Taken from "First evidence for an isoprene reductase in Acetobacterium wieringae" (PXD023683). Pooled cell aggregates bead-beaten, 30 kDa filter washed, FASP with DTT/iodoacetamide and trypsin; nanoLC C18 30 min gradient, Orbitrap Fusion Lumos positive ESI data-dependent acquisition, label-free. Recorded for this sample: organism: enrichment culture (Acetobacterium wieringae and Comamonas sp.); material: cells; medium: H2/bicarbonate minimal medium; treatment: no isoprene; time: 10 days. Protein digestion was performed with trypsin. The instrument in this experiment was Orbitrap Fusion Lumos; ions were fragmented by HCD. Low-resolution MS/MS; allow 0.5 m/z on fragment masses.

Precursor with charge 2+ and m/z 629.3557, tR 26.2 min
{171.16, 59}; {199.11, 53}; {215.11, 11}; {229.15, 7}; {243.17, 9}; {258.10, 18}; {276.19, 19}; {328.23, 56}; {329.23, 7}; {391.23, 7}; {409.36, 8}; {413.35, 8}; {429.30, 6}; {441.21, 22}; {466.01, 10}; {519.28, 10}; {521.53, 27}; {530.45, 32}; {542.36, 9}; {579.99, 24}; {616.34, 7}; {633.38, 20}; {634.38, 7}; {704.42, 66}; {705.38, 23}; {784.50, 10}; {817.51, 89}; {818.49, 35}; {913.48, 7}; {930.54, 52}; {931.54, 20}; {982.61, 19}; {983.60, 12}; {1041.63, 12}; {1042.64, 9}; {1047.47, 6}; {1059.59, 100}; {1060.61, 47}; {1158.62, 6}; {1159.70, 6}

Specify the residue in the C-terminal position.
Lysine (K).

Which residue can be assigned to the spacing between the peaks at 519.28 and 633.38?
The spacing comes out at 114.10. That corresponds to asparagine (N), residue mass 114.04.

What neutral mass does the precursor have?
The value is 1256.697 Da, the product of (m/z − 1.00728) and 2.

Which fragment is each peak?
mz,ion
1059.59,y9
817.51,y7
704.42,y6
171.16,a2
328.23,b3
199.11,b2
930.54,y8
1060.61,y9 isotope
818.49,y7 isotope
530.45,y9^2+
521.53,y9-H2O^2+
579.99,y10^2+
705.38,y6 isotope
441.21,b4
633.38,y5
931.54,y8 isotope
982.61,b9
276.19,y2
258.10,y2-H2O
1041.63,y9-H2O
983.60,b9 isotope
519.28,y4
466.01,y8^2+
1042.64,y9-H2O isotope
409.36,y7^2+
413.35,a4
391.23,y3
913.48,y8-NH3
634.38,y5 isotope
616.34,y5-NH3
1158.62,y10

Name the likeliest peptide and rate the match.
VVEIIANKDEK
Conf.: firm, 99%

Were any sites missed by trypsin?
1: after K8.

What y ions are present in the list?
y2, y3, y4, y5, y6, y7, y8, y9 and y10.